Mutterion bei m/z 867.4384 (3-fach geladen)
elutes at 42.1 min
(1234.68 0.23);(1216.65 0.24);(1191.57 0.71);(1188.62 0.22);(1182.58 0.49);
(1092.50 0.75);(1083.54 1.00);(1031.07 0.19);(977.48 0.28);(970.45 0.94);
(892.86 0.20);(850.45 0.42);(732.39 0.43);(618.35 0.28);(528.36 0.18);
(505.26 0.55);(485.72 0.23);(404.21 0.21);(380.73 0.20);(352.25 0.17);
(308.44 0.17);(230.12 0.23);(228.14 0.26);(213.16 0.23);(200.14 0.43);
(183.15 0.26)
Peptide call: KNPDAEISDLVNLVDNMNITQEK
Posterior probability: 90%
Modified residues: none | Chemical formula: C109H182N30O41S | Share of listed intensity explained: 74% | Bond coverage: 10 of 22 | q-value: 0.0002 | Order taken from the database: K1-D9, N12-L13, N16-M17, Q21-K23
Peaks accounted for: 200.14: int. NL-CO, 213.16: int. LV, 228.14: int. NL, 230.12: int. TQ, 404.21: y(3), 485.72: b(9)++, 505.26: y(4), 618.35: y(5), 732.39: y(6), 970.45: b(9), 977.48: y(8), 1083.54: b(10), 1092.50: y(9), 1182.58: b(11), 1191.57: y(10)

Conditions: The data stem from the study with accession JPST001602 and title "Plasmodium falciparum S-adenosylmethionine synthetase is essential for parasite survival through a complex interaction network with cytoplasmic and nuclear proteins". Conditions of this sample: organism: Plasmodium falciparum; strain: NF54; extract: streptavidin pull-down of biotinylated proteins; method: nanoLC-MS/MS Orbitrap Exploris 480 DDA positive mode. The peptides come from proteins digested with trypsin. These are HCD spectra.